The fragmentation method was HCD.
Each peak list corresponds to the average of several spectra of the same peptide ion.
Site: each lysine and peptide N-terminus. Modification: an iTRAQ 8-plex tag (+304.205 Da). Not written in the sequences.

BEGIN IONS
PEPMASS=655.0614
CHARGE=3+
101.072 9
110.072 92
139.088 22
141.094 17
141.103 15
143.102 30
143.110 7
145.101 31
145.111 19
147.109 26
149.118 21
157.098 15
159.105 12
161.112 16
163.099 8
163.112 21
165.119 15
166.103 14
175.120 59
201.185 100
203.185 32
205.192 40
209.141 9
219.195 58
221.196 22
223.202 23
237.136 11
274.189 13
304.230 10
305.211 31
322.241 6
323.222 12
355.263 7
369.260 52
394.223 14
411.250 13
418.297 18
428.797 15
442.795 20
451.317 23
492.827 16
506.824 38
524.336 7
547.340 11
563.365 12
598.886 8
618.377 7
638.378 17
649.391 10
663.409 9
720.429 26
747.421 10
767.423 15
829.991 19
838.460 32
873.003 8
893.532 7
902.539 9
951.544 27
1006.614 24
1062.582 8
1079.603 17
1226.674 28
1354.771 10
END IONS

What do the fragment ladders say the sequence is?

The precursor appears at m/z 655.0614 with charge 3+; its neutral mass is 1962.162 Da.

The y series is read from the C-terminus and starts from water plus a proton (19.018):
y1 175.120: +156.102 = R
y2 274.189: +99.069 = V
y3 411.250: +137.061 = H
y4 524.336: +113.086 = L/I
y5 638.378: +114.042 = N
y6 767.423: +129.045 = E
y7 838.460: +71.037 = A
y8 951.544: +113.084 = L/I
y9 1079.603: +128.059 = Q
y10 1226.674: +147.071 = F
MH+ exceeds the last y ion by 736.50, corresponding to K(+304.21) with the terminal +304.21

The match is the peptide KFQLAENIHVR. Its calculated mass is 1962.162 Da. These steps cannot tell L from I.

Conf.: 0.99
Assignments:
imm. H 110.072
y1 175.120
b1++ 369.260
b3++ 506.824
y7 838.460
tag ion 305.211
y10 1226.674
y8 951.544
b7++ 720.429
b2++ 442.795
y5 638.378
y9 1079.603
y6 767.423
y3-NH3 394.223
y2 274.189
y3 411.250
b4++ 563.365
precursor-NH3+++ 649.391
b6++ 663.409
imm. Q 101.072
b5++ 598.886
y9-NH3 1062.582
y4 524.336